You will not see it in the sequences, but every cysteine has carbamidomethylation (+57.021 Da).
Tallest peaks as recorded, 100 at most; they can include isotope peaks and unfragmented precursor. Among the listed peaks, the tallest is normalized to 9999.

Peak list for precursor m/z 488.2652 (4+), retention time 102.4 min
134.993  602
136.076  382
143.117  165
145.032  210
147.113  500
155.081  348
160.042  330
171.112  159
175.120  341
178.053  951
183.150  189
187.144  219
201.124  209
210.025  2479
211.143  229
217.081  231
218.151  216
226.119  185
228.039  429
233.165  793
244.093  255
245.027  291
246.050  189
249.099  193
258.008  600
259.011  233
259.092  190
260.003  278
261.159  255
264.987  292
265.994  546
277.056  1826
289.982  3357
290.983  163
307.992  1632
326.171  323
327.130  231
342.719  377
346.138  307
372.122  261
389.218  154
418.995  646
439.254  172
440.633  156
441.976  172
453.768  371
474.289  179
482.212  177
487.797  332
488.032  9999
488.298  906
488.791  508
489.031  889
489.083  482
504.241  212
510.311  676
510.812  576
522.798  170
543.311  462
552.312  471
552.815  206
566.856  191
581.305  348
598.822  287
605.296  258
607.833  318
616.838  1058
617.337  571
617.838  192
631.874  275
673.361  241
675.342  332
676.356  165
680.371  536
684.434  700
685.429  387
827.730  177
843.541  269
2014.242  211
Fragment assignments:
| m/z | ion |
|---|---|
| 147.113 | y1+ |
| 201.124 | y2-NH3+ |
| 218.151 | y2+ |
| 233.165 | a2+ |
| 261.159 | b2+ |
| 389.218 | b3+ |
| 504.241 | b4+ |
| 543.311 | y10-H2O++ |
| 552.312 | y10++ |
| 552.815 | y10++ isotope |
| 605.296 | b5+ |
| 607.833 | y11-H2O++ |
| 616.838 | y11++ |
| 617.337 | y11++ isotope |
| 617.838 | y11++ 2nd isotope |
| 843.541 | y8+ |
Proposed sequence: FLQDTIEEMALKNKAAK
Confidence: confident
Theoretical neutral mass: 1949.0292 Da
Precursor mass error: +1.3 ppm
Observed mass: 1949.032 Da
Residues whose order the peaks leave open: F1-L2, E8-M9, A10-A15

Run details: Organisms in this study: Homo sapiens and Mus musculus. The peptides result from digestion with trypsin. The data come from Q Exactive.